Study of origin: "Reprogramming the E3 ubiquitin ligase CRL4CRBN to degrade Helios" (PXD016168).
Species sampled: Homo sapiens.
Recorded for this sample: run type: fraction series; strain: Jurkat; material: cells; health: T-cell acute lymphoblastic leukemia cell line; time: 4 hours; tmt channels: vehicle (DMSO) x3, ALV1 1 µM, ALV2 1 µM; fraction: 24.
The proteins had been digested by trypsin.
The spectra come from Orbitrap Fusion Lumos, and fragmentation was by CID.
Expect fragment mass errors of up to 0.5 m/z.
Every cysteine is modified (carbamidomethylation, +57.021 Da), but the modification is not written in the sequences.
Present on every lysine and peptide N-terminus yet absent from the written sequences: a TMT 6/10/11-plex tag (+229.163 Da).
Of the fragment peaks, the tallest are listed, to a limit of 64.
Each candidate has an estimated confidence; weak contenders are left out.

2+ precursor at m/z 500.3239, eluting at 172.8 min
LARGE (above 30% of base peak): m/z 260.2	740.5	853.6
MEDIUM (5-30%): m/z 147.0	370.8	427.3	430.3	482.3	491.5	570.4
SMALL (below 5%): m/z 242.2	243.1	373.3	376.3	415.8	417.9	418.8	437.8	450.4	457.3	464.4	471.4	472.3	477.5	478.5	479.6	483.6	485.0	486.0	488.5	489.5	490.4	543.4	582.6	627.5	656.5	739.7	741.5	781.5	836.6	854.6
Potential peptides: {"NILGLLQ": 0.85, "NLIGILQ": 0.15}
Elemental formula: C43[13C]4H83N10[15N]O12; Calculated monoisotopic mass: 998.6327 Da; Matched intensity: 80%; Backbone bonds with an ion: 5 of 6; Order not shown by the fragments: N1-I2
Ions assigned for the leading candidate:
147.0 y1
260.2 y2
373.3 y3
430.3 y4
543.4 y5
457.3 b2
570.4 b3
627.5 b4
740.5 b5
853.6 b6
242.2 y2-H2O
243.1 y2-NH3
836.6 b6-NH3
491.5 p-H2O++
741.5 b5 M+1
854.6 b6 M+1